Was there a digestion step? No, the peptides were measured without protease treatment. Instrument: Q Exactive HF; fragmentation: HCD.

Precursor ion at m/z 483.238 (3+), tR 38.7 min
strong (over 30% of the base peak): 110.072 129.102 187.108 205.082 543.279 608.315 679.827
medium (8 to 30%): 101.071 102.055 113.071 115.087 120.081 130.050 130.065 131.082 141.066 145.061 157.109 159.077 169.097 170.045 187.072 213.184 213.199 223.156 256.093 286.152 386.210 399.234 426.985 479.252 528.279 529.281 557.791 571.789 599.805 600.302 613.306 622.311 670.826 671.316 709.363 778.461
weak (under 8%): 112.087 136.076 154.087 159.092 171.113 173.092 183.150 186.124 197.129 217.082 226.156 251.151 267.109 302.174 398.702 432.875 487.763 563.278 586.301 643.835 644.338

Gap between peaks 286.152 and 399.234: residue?
The two peaks differ by 113.082; this matches leucine or isoleucine (L/I), residue mass 113.084.

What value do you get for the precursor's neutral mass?
1446.692 Da, which is the difference m/z − 1.00728 multiplied by 3.

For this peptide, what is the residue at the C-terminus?
Alanine, symbol A.

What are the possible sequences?
REIESRWQGTDA (prob. 0.99)

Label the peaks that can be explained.
679.827: b11++, 205.082: y2, 543.279: b8++, 571.789: b9++, 613.306: b10-H2O++, 386.210: b6++, 187.072: y2-H2O, 622.311: b10++, 671.316: b11-NH3++, 286.152: b2, 102.055: imm. E, 399.234: b3, 528.279: b4, 101.071: imm. Q, 479.252: b7++, 670.826: b11-H2O++, 159.092: imm. W, 563.278: b9-NH3++, 112.087: imm. R-NH3

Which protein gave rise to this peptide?
Suppressor APC domain-containing protein 2 (SAPCD2, Q86UD0), residues 50 to 61.

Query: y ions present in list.
y2.

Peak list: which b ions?
b2, b3, b4, b6, b7, b8, b9, b10 and b11.

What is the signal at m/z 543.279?
The peak at m/z 543.279 is the ion b8++, which here means the first 8 residues (REIESRWQ), charge 2+.